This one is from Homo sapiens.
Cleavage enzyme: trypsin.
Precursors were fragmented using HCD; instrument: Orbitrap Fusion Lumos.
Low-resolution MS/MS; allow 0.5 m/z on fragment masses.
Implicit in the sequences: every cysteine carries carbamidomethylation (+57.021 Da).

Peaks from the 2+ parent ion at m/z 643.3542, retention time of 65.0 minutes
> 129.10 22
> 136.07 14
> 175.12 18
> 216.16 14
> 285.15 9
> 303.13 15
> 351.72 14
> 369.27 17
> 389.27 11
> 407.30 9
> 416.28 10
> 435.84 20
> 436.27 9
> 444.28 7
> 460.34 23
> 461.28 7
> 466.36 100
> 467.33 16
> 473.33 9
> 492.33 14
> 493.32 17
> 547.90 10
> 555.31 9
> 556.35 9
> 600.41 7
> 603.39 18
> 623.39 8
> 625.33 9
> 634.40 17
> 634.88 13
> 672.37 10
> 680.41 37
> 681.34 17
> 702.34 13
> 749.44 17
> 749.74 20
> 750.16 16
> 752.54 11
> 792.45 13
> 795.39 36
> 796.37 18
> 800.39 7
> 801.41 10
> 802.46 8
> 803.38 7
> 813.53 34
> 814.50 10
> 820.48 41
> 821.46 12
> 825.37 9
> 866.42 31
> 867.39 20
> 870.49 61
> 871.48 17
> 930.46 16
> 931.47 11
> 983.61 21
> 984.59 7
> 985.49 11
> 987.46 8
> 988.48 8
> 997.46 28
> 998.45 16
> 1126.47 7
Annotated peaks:
m/z 466.36: y4
m/z 870.49: y8
m/z 820.48: b8
m/z 813.53: y7
m/z 997.46: b10-NH3
m/z 983.61: y9
m/z 435.84: y8^2
m/z 603.39: y5
m/z 175.12: b2 or y1
m/z 634.40: parent-H2O^2
m/z 369.27: y3
m/z 871.48: y8 M+1
m/z 998.45: b10-NH3 M+1
m/z 467.33: y4 M+1
m/z 303.13: b3
m/z 492.33: y9^2
m/z 792.45: a8
m/z 821.46: b8 M+1
m/z 814.50: y7 M+1
m/z 416.28: b4
m/z 285.15: b3-H2O
m/z 407.30: y7^2
m/z 473.33: b5
m/z 984.59: y9 M+1
Best candidate: SSQLGPIHPPPR (confident, 99%)
Monoisotopic mass: 1284.6939 Da
Precursor error: -0.0 ppm
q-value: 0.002
Protein match: Far upstream element-binding protein 2 (KHSRP, Q92945)
Location: 131-142
Organism: Homo sapiens
Residues whose order the peaks leave open: S1-Q3, P6-I7, P10-R12